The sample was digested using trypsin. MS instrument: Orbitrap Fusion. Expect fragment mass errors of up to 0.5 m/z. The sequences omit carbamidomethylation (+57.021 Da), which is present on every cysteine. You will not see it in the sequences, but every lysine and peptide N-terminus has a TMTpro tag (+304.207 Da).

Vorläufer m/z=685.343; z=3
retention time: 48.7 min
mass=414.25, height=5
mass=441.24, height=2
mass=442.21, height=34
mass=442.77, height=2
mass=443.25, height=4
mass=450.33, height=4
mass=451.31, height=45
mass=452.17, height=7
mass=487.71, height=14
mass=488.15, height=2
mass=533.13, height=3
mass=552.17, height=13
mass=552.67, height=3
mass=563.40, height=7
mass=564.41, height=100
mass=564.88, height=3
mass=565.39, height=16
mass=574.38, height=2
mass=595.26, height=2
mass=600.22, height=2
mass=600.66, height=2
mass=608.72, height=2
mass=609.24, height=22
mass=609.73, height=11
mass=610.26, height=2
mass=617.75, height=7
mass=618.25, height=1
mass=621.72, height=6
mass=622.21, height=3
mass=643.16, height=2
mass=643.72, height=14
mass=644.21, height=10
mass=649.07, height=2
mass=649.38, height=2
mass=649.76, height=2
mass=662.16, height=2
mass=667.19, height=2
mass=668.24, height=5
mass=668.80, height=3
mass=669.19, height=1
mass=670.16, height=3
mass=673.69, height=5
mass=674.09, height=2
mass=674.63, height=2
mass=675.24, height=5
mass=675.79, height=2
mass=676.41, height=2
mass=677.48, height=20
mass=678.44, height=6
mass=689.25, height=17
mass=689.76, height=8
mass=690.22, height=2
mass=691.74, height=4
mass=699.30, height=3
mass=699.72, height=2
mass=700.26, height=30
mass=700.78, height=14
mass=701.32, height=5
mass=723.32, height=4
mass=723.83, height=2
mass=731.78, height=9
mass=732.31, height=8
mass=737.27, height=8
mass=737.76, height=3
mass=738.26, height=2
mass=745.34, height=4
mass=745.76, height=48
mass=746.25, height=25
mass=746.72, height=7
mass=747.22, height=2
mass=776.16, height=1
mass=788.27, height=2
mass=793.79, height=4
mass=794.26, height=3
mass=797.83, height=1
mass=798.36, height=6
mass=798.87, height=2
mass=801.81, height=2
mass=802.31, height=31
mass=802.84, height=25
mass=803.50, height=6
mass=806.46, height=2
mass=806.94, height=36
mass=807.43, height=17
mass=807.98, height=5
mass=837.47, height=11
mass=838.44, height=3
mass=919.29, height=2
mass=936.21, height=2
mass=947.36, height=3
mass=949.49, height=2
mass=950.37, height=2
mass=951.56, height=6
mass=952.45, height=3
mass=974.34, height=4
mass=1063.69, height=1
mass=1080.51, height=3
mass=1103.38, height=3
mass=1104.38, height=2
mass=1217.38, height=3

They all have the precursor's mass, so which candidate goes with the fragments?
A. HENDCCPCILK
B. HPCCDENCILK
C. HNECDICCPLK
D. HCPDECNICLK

B fits best.

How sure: 0.99
Peak assignments: 564.41 y2 | 745.76 b9^2 | 451.31 y1 | 806.94 y10^2 | 442.21 b1 | 802.31 b10^2 | 609.24 b7^2 | 677.48 y3 | 689.25 b8^2 | 487.71 b5^2 | 552.17 b6^2 | 837.47 y4 | 452.17 y1 M+1 | 951.56 y5 | 414.25 a1 | 974.34 b5 | 1103.38 b6 | 838.44 y4 M+1 | 1080.51 y6 | 699.30 b3 | 952.45 y5 M+1 | 1104.38 b6 M+1